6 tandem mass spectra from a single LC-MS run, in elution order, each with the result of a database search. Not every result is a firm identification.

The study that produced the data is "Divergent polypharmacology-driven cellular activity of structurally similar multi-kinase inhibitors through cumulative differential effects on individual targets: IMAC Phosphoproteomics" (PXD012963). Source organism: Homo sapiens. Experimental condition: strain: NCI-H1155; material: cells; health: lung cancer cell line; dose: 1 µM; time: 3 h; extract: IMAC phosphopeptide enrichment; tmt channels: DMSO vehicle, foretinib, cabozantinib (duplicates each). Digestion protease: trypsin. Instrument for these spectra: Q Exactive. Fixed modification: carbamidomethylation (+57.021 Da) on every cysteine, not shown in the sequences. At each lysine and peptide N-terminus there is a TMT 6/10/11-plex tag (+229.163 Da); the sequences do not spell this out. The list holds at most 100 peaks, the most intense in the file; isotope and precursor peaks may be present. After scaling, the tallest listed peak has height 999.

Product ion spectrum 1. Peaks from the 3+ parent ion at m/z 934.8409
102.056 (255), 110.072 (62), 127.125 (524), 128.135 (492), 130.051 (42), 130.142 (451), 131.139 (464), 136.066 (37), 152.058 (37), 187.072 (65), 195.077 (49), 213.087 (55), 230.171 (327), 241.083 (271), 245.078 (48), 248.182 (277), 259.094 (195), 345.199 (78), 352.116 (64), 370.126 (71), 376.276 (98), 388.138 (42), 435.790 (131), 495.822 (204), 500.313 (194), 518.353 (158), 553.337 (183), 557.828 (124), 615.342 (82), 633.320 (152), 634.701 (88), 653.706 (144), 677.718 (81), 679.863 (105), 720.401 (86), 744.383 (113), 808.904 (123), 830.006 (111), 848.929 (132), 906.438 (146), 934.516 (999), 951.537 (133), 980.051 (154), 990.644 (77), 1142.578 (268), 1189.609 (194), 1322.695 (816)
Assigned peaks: y_1 +K (376.276), y_3 +AA (518.353), y_5 +KD (990.644), y_5++ (495.822), y_6++ +D (553.337), b_1 +D (345.199), b_10++ (848.929), b_11++ +D (906.438), b_13++ +KD (1142.578), imm E (102.056), cleaved tag (230.171), reporter (127.125), reporter (128.135), reporter (130.142), reporter (131.139)
Peptide call: DCFVTGKWEDDKDAAK isolated at M+1
Probability: 75%
Close rivals: none of these - 25%
Observed mass: 2801.501 Da (M+1 peak)

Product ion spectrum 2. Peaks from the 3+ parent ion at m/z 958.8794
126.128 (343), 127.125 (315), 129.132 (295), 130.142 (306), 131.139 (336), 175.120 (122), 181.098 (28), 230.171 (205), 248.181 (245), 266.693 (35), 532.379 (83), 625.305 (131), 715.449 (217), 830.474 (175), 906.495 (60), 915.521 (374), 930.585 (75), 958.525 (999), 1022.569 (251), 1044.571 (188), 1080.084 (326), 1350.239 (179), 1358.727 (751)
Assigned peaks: y_1 +R (175.120), y_6 (715.449), y_7 +D (830.474), y_9 +VD (1044.571), b_5 (930.585), b_11++ (915.521), b_13++ +VD (1022.569), b_14++ +D (1080.084), b_19++ (1350.239), cleaved tag (230.171), reporter (126.128), reporter (127.125), reporter (129.132), reporter (130.142), reporter (131.139)
Peptide call: TGKGQPSNKEDVDDLVSQLR isolated at M+1
Probability: 90%
Modified residues: only the fixed ones; Matched intensity: 61%; Bonds covered: 5 of 19; Observed mass: 2873.616 Da (M+1 peak)

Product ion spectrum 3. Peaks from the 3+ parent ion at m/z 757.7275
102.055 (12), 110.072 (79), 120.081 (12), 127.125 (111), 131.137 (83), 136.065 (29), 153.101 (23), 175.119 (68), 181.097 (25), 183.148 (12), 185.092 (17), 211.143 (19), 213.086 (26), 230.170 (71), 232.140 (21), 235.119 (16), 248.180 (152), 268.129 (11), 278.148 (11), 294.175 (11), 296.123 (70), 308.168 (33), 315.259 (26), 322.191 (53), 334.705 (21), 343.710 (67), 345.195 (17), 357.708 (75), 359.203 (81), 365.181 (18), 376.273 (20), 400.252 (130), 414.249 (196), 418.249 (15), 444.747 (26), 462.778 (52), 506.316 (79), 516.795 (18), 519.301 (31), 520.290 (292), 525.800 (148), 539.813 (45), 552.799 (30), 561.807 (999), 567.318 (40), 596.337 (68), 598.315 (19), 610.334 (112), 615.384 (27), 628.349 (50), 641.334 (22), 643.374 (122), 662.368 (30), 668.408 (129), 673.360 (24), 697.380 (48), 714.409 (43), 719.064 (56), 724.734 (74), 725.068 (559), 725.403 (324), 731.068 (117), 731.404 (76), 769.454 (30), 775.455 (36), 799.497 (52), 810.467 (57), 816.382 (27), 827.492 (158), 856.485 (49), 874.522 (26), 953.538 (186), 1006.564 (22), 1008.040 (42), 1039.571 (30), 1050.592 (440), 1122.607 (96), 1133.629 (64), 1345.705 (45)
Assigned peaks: y_1 +R (175.119), y_3 +PS (359.203), y_6 +PLV (668.408), y_6++ (334.705), y_7 +T (769.454), y_8 +S (856.485), y_9 +P (953.538), y_10 +P (1050.592), y_10++ (525.800), b_1 +D (345.195), b_4 +RNV (714.409), b_4++ (357.708), b_5 +I (827.492), b_5++ (414.249), b_6++ +P (462.778), b_7 +D (1039.571), b_7++ (520.290), y_10-H2O++ (516.795), y_11-H3PO4 (1133.629), y_11-H3PO4++ (567.318), y_13-H3PO4 (1345.705), y_13-H3PO4++ (673.360), b_3-NH3 (598.315), b_4-NH3 (697.380), b_5-NH3 (810.467), b_8-H3PO4 (1122.607), b_8-H3PO4++ (561.807), b_9-H3PO4++ (610.334), a_5 (799.497), precursor-H3PO4+++ (724.734), internal-IP-CO (183.148), internal-PS (185.092), internal-IP (211.143), internal-PD (213.086), cleaved tag (230.170), reporter (127.125), reporter (131.137), precursor-H3PO4+++ isotope (725.068), precursor-H3PO4+++ 2nd isotope (725.403)
Peptide call: DRNVIPDT[Phospho]PPSTPLVPSR isolated at M+1
Probability: 99%
Modified residues: phosphorylation on T8; Matched intensity: 73%; Bonds covered: 12 of 17; Observed mass: 2270.161 Da (M+1 peak)

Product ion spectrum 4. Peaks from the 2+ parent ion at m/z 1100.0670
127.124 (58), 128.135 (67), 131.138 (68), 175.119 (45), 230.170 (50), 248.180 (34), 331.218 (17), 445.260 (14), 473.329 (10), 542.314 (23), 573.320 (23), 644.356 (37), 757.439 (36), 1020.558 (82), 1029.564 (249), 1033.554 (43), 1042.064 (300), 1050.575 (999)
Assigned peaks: y_1 +R (175.119), y_4 +PNR (542.314), b_1 +T (331.218), b_2 +N (445.260), b_3 +Q (573.320), b_4 +A (644.356), b_5 +I (757.439), precursor-H3PO4++ (1050.575), cleaved tag (230.170), reporter (127.124), reporter (128.135), reporter (131.138)
Peptide call: TNQAILSQLYQS[Phospho]PNRR isolated at M+1
Probability: 50%
Close rivals: TNQAILS[Phospho]QLYQSPNRR isolated at M+1 - 30%; none of these - 20%
The peaks do not settle the modification site.
Observed mass: 2198.119 Da (M+1 peak)

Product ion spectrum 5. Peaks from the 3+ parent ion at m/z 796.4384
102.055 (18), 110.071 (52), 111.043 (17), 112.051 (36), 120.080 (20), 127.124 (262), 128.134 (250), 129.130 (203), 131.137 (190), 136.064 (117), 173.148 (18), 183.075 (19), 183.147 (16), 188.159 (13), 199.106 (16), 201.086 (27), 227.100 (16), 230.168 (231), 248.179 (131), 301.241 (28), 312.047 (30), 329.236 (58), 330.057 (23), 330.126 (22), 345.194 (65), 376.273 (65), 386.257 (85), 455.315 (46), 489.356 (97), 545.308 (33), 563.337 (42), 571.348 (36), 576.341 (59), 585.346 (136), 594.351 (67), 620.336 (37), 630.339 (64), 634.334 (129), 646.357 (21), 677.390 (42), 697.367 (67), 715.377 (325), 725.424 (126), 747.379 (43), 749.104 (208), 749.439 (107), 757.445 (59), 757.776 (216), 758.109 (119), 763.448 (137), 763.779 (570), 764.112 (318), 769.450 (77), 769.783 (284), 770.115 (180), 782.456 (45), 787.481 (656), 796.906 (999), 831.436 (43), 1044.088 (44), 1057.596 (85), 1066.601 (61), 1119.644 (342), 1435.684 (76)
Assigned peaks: y_7 (725.424), y_11 (1119.644), y_13++ +PK (787.481), b_1 +D (345.194), b_3 +LS (545.308), b_4 +T (646.357), b_7++ +S[Phospho]PK (634.334), b_11++ (831.436), b_5-H3PO4 (715.377), b_7-H3PO4++ (585.346), b_9-H3PO4++ (677.390), b_11-H3PO4++ (782.456), precursor-H3PO4+++ (763.448), internal-PK (455.315), cleaved tag (230.168), reporter (127.124), reporter (128.134), reporter (129.130), reporter (131.137), precursor-H3PO4+++ isotope (763.779), precursor-H3PO4+++ 2nd isotope (764.112)
Peptide call: DLSTS[Phospho]PKPSPIPSPVLGR isolated at M+1
Probability: 90%
Modified residues: phosphorylation on S5; Matched intensity: 52%; Bonds covered: 6 of 17; Observed mass: 2386.293 Da (M+1 peak)

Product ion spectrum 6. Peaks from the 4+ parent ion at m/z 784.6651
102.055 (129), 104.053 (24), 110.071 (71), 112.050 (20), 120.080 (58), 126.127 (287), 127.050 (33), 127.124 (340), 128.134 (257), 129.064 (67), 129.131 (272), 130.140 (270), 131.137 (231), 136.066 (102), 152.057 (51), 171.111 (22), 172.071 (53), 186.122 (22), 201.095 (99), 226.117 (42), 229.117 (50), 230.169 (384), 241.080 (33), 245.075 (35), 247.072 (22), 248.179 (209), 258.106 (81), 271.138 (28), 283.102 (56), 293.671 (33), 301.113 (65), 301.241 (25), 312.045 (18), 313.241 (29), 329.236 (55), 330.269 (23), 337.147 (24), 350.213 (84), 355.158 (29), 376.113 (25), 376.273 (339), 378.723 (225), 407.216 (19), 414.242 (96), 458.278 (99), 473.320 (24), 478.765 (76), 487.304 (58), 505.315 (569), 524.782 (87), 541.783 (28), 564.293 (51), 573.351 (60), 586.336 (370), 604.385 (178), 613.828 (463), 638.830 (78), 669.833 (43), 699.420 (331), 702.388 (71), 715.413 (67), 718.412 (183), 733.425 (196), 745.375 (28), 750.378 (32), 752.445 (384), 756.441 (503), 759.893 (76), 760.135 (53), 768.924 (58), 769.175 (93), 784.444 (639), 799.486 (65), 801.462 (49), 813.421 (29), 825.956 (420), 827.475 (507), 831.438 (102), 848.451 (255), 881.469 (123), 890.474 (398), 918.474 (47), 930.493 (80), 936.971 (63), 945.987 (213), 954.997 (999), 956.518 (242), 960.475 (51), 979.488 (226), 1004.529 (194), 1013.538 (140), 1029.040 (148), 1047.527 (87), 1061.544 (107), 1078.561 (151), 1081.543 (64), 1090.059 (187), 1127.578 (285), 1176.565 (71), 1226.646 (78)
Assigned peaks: y_1 +K (376.273), y_2 +E (505.315), y_3 +V (604.385), y_4 +E (733.425), y_5 +D (848.451), y_6 +M (979.488), y_7 +V (1078.561), y_8++ +K (718.412), y_10++ +SQ (825.956), y_11++ +E (890.474), y_12++ +E (954.997), y_13++ +V (1004.529), y_14++ +N (1061.544), y_15++ +G (1090.059), b_1 +V (329.236), b_2 +E (458.278), b_3 +Q (586.336), b_4 +L (699.420), b_5 +G (756.441), b_6 +A (827.475), b_7 +E (956.518), b_8 +G (1013.538), b_9 +N (1127.578), b_10 +V (1226.646), b_15++ (1029.040), y_2-H2O (487.304), y_4-H2O (715.413), y_11-H2O++ (881.469), y_12-H2O++ (945.987), y_15-NH3++ (1081.543), a_1 (301.241), a_6 (799.486), internal-GA (129.064), internal-LG (171.111), internal-GN (172.071), internal-VE (229.117), internal-DE (245.075), internal-MD (247.072), internal-EQ (258.106), internal-GNV (271.138), internal-EGN-H2O (283.102), internal-EGN (301.113), internal-MDE (376.113), internal-SQK (573.351), imm E (102.055), imm M (104.053), cleaved tag (230.169), reporter (126.127), reporter (127.124), reporter (128.134), reporter (129.131), reporter (130.140), reporter (131.137)
Peptide call: VEQLGAEGNVEESQKVMDEVEK isolated at M+1
Probability: 99%
Modified residues: only the fixed ones; Matched intensity: 72%; Bonds covered: 20 of 21; Observed mass: 3134.631 Da (M+1 peak)